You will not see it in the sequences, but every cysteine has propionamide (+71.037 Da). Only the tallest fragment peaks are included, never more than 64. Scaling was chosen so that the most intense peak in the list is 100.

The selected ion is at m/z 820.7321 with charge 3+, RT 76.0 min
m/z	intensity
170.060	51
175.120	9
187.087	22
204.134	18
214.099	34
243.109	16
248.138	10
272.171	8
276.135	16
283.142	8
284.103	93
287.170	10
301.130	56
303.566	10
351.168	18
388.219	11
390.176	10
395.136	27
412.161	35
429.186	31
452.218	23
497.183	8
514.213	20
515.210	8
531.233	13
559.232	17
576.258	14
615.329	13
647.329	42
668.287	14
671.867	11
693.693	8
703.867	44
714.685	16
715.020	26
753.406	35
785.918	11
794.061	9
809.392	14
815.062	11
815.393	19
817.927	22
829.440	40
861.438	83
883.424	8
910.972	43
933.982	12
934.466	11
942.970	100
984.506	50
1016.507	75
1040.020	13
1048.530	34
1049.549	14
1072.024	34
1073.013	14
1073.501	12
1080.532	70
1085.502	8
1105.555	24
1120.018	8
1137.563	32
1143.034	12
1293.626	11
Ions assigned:
* 204.13 = y2+
* 351.17 = y3+
* 452.22 = y4+
* 668.29 = y6+
* 1080.53 = y10+
* 1293.63 = y12+
* 647.33 = y12++
* 703.87 = y13++
* 753.41 = y14++
* 817.93 = y15++
* 861.44 = y16++
* 942.97 = y17++
* 1016.51 = y18++
* 1137.56 = y20++
* 301.13 = b2+
* 429.19 = b3+
* 576.26 = b4+
* 287.17 = y3-CH4SO+
* 388.22 = y4-CH4SO+
* 615.33 = y12-CH4SO++
* 671.87 = y13-CH4SO++
* 829.44 = y16-CH4SO++
* 910.97 = y17-CH4SO++
* 933.98 = y17-H2O++
* 934.47 = y17-NH3++
* 984.51 = y18-CH4SO++
* 1072.02 = y19-NH3++
* 1105.56 = y20-CH4SO++
* 284.10 = b2-NH3+
* 412.16 = b3-NH3+
* 559.23 = b4-NH3+
* 1120.02 = b19-H2O++
* 815.06 = parent-NH3+++
* 243.11 = internal NQ
* 248.14 = internal QF-CO
* 276.14 = internal QF
* 390.18 = internal NQF
* 815.39 = parent-NH3+++ iso1
Likeliest peptide: WNQFYSEVLGRPTTLSETM[+15.9949]GK
How sure: 99%
Intensity explained: 74%
Cleavages seen: 14 of 20
Observed mass: 2459.174 Da

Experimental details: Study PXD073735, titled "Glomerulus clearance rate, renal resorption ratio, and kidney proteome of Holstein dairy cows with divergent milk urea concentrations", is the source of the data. Origin (species): Bos taurus. Recorded for this sample: strain: German Holstein; material: kidney cortex and medulla; medium: total mixed ration, 15% crude protein. The peptides come from proteins digested with trypsin. MS used: Q Exactive HF.